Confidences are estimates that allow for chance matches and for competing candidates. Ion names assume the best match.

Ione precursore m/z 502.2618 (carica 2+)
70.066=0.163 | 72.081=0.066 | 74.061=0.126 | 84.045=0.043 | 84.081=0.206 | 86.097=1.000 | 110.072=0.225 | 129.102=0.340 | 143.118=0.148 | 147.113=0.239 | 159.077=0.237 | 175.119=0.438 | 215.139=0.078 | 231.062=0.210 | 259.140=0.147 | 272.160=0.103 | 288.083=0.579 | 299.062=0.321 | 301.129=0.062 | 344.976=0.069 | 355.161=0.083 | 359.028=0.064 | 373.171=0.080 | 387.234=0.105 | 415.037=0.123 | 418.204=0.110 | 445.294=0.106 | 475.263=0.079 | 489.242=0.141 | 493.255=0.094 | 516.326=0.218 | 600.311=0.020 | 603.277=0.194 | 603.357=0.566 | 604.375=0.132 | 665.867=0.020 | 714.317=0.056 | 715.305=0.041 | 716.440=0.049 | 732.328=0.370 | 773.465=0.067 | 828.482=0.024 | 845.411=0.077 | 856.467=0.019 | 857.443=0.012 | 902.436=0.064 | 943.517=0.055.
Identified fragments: 147.11 = y1, 516.33 = y5, 603.36 = y6, 716.44 = y7, 773.47 = y8, 387.23 = y8^2+, 231.06 = b2, 288.08 = b3, 129.10 = y1-H2O, 493.26 = precursor-H2O^2+, 159.08 = internal-SA, 272.16 = internal-LSA, 373.17 = internal-DGLS, 84.08 = imm K-NH3, 86.10 = imm L/I
Possible peptides:
1) DDGLSAAARK (99%)
Elemental formula: C40H70N14O16
Precursor mass error: -0.4 ppm
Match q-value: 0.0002
Protein: Small EDRK-rich factor 2 (Serf2, P84102)
Protein positions: 28-37

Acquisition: Source organism: Mus musculus. Proteins were proteolysed with trypsin. Instrument: Q Exactive HF-X; fragmentation: HCD.